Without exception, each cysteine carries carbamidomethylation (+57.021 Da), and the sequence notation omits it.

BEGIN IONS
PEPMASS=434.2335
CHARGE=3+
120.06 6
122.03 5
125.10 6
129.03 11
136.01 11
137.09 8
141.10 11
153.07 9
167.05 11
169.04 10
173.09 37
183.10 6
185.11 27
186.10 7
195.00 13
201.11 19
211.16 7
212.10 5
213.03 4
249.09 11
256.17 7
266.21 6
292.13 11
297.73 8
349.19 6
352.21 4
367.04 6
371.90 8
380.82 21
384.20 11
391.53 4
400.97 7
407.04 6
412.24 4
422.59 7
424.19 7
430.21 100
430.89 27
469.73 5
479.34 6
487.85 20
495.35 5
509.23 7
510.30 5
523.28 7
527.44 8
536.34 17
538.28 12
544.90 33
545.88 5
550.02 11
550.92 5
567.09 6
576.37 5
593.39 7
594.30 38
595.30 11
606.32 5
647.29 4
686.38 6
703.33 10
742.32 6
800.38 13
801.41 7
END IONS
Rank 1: DPNDVR[Label:13C(6)15N(4)]PIQAR[Label:13C(6)15N(4)]
Reliability: 99%
Mods: a heavy SILAC label on R6 and a heavy SILAC label on R11 | Chemical formula: C41[13C]12H89N11[15N]8O18 | Calculated mass: 1299.6798 Da | Mass error: -0.9 ppm | Backbone bonds with an ion: 9 of 10 | From protein: Pinin (PNN, Q9H307) | Location: 33-43 | Species: Homo sapiens | Observed mass: 1299.679 Da
Fragment matches: 430.21: y7^2+; 594.30: y5; 544.90: y9^2+; 185.11: y1; 380.82: y6^2+; 487.85: y8^2+; 195.00: b2-18; 595.30: y5 13C; 384.20: y3; 167.05: y1-18; 550.02: b10-18^2+; 297.73: y5^2+; 593.39: y10^2+; 424.19: b4-18; 256.17: y2

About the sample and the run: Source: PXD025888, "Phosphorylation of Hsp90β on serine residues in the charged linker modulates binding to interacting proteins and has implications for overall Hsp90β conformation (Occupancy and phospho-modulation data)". The sample originates from Homo sapiens. Instrument: Orbitrap Fusion. Low-resolution MS/MS; allow 0.5 m/z on fragment masses.